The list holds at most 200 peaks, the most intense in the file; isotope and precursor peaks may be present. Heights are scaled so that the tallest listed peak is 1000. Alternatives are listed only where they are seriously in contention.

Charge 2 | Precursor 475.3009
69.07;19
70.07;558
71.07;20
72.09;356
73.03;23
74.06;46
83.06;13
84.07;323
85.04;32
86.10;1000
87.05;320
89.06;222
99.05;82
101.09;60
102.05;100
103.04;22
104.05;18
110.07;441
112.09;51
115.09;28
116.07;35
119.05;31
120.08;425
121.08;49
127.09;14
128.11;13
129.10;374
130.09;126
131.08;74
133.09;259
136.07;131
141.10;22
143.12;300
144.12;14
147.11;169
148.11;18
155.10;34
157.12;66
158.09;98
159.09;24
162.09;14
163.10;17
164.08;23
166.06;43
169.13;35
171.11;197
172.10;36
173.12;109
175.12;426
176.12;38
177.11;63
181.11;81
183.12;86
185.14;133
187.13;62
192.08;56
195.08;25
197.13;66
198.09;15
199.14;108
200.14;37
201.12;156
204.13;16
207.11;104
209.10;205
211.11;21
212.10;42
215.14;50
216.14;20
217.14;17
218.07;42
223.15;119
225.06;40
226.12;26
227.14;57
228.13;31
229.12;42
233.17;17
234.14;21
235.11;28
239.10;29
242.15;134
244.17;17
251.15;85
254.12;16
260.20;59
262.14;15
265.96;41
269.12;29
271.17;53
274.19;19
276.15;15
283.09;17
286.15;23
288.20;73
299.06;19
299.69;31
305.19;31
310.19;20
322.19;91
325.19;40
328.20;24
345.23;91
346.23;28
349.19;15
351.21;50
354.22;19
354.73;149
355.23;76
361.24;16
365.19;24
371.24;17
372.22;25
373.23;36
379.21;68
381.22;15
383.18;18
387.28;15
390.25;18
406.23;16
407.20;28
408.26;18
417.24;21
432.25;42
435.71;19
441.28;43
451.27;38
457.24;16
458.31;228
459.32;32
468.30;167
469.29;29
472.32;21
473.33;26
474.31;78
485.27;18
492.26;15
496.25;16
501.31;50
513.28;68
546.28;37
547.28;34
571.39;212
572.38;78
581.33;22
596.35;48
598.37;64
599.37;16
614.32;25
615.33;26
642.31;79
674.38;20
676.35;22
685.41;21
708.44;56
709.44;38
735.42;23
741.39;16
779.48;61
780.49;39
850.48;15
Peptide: AVAHILGIR
Probability correct: 99%
Close rivals: none in contention
Chemical formula: C43H76N14O10 | Calculated monoisotopic mass: 948.5869 Da | Precursor mass error: +0.4 ppm | Bond coverage: 7 of 8 | Source protein: Fatty acid synthase (Fasn, P19096) | Residues: 2124-2132 | Taxon: Mus musculus | Precursor neutral mass: 948.587 Da | Order taken from the database: A1-V2
Interpreted peaks: 175.12 (y1), 288.20 (y2), 345.23 (y3), 458.31 (y4), 571.39 (y5), 708.44 (y6), 354.73 (y6^2), 779.48 (y7), 390.25 (y7^2), 171.11 (b2), 242.15 (b3), 379.21 (b4), 158.09 (y1-17), 271.17 (y2-17), 328.20 (y3-17), 441.28 (y4-17), 143.12 (a2), 351.21 (a4), 322.19 (int(AHI)), 86.10 (immonium L/I), 110.07 (immonium H), 112.09 (immonium R-17), 144.12 (a2 iso1), 159.09 (y1-17 iso1), 176.12 (y1 iso1), 346.23 (y3 iso1), 355.23 (y6^2 iso1), 709.44 (y6 iso1)

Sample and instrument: The material is from Mus musculus. Conditions of this sample: strain: C57BL/6J; material: retina; extract: global proteome (no glycan enrichment). Digestion protease: trypsin. Source instrument: LTQ Orbitrap Velos.